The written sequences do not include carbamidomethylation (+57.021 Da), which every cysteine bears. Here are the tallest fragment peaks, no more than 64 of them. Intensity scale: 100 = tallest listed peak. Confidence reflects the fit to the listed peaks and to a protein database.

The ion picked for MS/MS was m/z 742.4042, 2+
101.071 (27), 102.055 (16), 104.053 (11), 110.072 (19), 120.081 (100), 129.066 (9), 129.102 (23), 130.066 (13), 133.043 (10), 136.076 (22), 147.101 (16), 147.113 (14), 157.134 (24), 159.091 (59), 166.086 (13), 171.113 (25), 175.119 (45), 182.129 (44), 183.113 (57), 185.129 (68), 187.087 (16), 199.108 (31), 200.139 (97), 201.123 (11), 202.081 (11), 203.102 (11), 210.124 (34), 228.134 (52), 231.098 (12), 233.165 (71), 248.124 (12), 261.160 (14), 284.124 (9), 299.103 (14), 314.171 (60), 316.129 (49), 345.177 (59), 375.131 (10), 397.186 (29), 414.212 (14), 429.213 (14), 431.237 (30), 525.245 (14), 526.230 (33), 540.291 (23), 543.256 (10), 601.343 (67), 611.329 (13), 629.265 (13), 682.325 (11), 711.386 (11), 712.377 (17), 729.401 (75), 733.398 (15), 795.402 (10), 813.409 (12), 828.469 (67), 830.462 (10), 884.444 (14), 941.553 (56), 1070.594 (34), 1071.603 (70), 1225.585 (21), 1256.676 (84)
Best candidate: QVWELVQGLGAQR
Conf.: 99%
Calculated mass: 1482.7943 Da | Mass error: -0.3 ppm | Matched intensity: 50% | Bond coverage: 8 of 12 | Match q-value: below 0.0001 | Protein: Nephrocystin 3-like N-terminal domain-containing protein (CHLRE_01g039500v5, A0A2K3E799) | Location: 844-856 | Taxon: Chlamydomonas reinhardtii | Precursor neutral mass: 1482.794 Da | Order taken from the database: Q1-V2, G8-L9, G10-Q12
Identified fragments: [(175.119, "y1"), (431.237, "y4"), (601.343, "y6"), (729.401, "y7"), (828.469, "y8"), (941.553, "y9"), (1070.594, "y10"), (1256.676, "y11"), (228.134, "b2"), (414.212, "b3"), (543.256, "b4"), (712.377, "y7-NH3"), (210.124, "b2-H2O"), (397.186, "b3-NH3"), (525.245, "b4-H2O"), (526.230, "b4-NH3"), (101.071, "a1"), (200.139, "a2"), (733.398, "p-H2O^2"), (129.066, "internal GA"), (171.113, "internal GL"), (316.129, "internal WE"), (429.213, "internal WEL"), (102.055, "immonium E"), (159.091, "immonium W")]

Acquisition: Sample source (organism): Chlamydomonas reinhardtii. The sample: strain: 21gr (CC-1690, mt+); genotype: wild type; material: cilia. The proteins were cleaved with trypsin. Instrument: Q Exactive HF; fragmentation: HCD.